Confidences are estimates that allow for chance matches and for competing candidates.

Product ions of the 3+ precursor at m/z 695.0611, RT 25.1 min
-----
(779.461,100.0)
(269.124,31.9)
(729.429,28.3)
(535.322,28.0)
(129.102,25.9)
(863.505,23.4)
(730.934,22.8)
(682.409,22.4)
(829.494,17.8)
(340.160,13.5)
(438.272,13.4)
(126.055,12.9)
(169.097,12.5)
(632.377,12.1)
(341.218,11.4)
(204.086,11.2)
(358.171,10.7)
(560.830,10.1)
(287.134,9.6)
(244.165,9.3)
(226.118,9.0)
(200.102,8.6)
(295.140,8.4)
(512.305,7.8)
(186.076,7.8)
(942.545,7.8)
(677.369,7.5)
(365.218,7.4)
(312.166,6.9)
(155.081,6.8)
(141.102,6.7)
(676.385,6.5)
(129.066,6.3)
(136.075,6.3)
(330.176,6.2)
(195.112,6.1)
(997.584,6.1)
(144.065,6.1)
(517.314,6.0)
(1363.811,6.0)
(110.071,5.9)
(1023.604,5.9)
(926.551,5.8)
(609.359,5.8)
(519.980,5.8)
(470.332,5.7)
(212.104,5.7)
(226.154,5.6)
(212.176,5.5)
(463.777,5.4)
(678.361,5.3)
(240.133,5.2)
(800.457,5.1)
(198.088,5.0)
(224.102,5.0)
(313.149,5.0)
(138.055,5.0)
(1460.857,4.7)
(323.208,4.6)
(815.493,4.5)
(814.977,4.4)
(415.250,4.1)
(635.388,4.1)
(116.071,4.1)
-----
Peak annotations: y16 2+ = 779.46, b4-H2O = 269.12, y7 = 729.43, y5 = 535.32, y1-H2O = 129.10, y18 2+ = 863.51, y15 2+ = 730.93, y14 2+ = 682.41, b5-H2O = 340.16, y4 = 438.27, internal-AP = 169.10, y6 = 632.38, y3 = 341.22, b5 = 358.17, b4 = 287.13, y2 = 244.17, b3 = 200.10, y10 = 942.55, y7 2+ = 365.22, internal-AP-CO = 141.10, b2 = 129.07, a5 = 330.18, internal-PP = 195.11, internal-PPPPK = 517.31, y14 = 1363.81, y2-H2O = 226.15, internal-APA = 240.13, y8 = 800.46, y15 = 1460.86, y3-H2O = 323.21, y17 2+ = 814.98
Proposed peptide: AGASAPAPPPPKVAAAPPPPPPK
Probability correct: 99%
Calculated mass: 2082.1626 Da
Precursor error: -0.5 ppm
Share of listed intensity explained: 67%
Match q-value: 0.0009
Organism: Diaphorina citri
Neutral mass: 2082.161 Da

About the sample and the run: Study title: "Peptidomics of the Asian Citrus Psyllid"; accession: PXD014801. The sample derives from Diaphorina citri. Take into account that no protease digestion was applied to these peptides. MS/MS acquired on Orbitrap Fusion Lumos.